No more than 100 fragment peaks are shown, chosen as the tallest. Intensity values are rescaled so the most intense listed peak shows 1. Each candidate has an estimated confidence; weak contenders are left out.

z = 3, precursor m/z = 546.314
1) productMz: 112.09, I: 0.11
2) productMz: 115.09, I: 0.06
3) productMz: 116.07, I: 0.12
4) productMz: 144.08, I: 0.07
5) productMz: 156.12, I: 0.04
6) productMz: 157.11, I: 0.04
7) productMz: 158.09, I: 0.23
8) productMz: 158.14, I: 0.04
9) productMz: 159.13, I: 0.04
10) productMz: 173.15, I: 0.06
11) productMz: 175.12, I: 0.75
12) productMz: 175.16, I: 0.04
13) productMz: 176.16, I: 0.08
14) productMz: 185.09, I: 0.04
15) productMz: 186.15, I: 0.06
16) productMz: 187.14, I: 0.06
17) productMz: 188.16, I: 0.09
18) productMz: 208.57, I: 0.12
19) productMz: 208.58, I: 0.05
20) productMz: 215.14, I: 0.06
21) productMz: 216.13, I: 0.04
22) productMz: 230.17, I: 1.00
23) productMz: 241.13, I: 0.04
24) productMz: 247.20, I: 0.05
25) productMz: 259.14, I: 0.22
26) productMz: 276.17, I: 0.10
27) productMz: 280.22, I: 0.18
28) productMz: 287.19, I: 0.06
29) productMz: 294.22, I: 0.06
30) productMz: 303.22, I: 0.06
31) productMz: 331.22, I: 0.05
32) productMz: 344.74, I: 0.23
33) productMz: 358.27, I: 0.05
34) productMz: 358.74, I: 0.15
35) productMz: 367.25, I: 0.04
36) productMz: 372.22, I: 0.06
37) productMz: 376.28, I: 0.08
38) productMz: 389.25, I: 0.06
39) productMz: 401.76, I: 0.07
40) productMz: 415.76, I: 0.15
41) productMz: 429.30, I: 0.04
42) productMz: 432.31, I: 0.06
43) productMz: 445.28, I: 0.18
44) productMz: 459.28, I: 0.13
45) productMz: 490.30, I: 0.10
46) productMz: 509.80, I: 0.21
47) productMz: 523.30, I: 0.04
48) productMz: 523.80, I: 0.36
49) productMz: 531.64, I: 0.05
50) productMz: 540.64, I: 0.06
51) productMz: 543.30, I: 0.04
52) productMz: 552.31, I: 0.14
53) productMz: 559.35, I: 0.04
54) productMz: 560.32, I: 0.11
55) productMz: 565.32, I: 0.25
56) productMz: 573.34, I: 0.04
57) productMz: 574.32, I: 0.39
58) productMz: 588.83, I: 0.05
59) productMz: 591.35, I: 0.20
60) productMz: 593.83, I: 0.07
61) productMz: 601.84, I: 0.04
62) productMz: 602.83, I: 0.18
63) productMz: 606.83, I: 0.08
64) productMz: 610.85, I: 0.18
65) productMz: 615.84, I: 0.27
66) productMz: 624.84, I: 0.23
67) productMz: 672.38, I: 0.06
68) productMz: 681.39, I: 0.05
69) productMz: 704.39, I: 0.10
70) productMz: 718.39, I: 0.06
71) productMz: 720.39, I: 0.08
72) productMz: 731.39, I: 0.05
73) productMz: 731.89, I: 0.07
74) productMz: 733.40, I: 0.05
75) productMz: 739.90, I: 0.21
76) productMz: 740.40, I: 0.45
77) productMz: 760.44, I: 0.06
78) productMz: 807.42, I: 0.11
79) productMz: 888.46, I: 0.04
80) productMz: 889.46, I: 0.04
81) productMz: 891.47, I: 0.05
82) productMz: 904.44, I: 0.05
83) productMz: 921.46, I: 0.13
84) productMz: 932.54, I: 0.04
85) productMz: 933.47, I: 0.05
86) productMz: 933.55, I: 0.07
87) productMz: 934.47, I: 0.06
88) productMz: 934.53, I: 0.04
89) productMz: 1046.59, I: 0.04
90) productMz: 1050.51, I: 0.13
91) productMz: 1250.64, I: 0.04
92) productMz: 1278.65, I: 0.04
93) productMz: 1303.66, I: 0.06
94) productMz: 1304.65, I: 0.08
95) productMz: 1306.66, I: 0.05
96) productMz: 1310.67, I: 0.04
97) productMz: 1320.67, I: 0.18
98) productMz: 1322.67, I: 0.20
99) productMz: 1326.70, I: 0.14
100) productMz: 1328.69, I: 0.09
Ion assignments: 175.12 [y(1)]; 276.17 [y(2)]; 389.25 [y(3)]; 490.30 [y(4)]; 591.35 [y(5)]; 720.39 [y(6)]; 807.42 [y(7)]; 921.46 [y(8)]; 1050.51 [y(9)]; 294.22 [b(1)^2+]; 358.74 [b(2)^2+]; 415.76 [b(3)^2+]; 459.28 [b(4)^2+]; 1046.59 [b(5)]; 523.80 [b(5)^2+]; 574.32 [b(6)^2+]; 624.84 [b(7)^2+]; 681.39 [b(8)^2+]; 157.11 [y(1)-18]; 158.09 [y(1)-17]; 259.14 [y(2)-17]; 372.22 [y(3)-17]; 573.34 [y(5)-18]; 904.44 [y(8)-17]; 565.32 [b(6)-18^2+]; 615.84 [b(7)-18^2+]; 672.38 [b(8)-18^2+]; 540.64 [p-17^3+]; 112.09 [immonium R-17]; 230.17 [cleaved tag]
Candidate: (tmt)-K(tmt)ENSETTLTR, probability 0.99
Modifications: a TMT 6/10/11-plex tag on the N-terminus and a TMT 6/10/11-plex tag on K1 | Molecular formula: C63[13C]8H123N17[15N]2O24 | Matched intensity: 49% | Backbone bonds with an ion: 9 of 9 | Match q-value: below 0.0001 | Protein's organism: Homo sapiens | Neutral mass: 1635.920 Da

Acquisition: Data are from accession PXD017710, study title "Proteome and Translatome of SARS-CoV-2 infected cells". Organism of origin: Homo sapiens. Sample conditions: run type: fraction series; material: cells; fraction: 3. Digestion: trypsin. Instrument: Q Exactive HF; fragmentation: HCD.